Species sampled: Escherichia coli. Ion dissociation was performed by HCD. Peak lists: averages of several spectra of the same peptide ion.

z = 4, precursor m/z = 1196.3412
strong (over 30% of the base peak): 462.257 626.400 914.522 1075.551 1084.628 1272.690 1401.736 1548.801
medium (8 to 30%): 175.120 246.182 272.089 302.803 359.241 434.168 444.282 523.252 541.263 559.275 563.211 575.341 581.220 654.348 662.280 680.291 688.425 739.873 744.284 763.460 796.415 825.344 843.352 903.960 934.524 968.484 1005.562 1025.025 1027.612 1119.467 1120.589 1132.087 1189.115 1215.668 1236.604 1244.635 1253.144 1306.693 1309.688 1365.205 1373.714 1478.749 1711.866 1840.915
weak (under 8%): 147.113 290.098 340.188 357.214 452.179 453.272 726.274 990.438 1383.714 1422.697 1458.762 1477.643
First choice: SDSIGVLC(+57.02)SAVFWSQNN(+0.98)GLQLQNLTIENTLGDSVDAGNHPAVALR
Posterior probability: 85%
Other contenders: SDSIGVLC(+57.02)SAVFWSQN(+0.98)NGLQLQNLTIENTLGDSVDAGNHPAVALR (confidence 15%)
Modified residues: carbamidomethylation on C8 and deamidation on N17
Chemical formula: C205H325N59O71S
Calculated monoisotopic mass: 4781.3355 Da
Matched intensity: 40%
Cleavages seen: 23 of 44
Order not shown by the fragments: S1-S3, I4-V6, L7-F12, W13-N17, G18-L19, N28-T29, G31-D32, S33-V34, G37-N38, P40-V42, A43-L44
Annotation, assuming the first:
626.400: y6
1075.551: y21(2+)
1005.562: y10
968.484: y19(2+)
1478.749: y15
1309.688: y25(2+)
1120.589: y11
559.275: b6
359.241: y3
1189.115: y23(2+)
903.960: y18(2+)
175.120: y1
934.524: y9
1306.693: y13
763.460: y7
1025.025: y20(2+)
1253.144: y24(2+)
739.873: y15(2+)
1244.635: y24-NH3(2+)
541.263: b6-H2O
1132.087: y22(2+)
796.415: y16(2+)
654.348: b7-H2O
1365.205: y26-NH3(2+)
1373.714: y26(2+)
272.089: b3-H2O
1236.604: b12
290.098: b3
1458.762: y28(2+)
357.214: internal-SIGV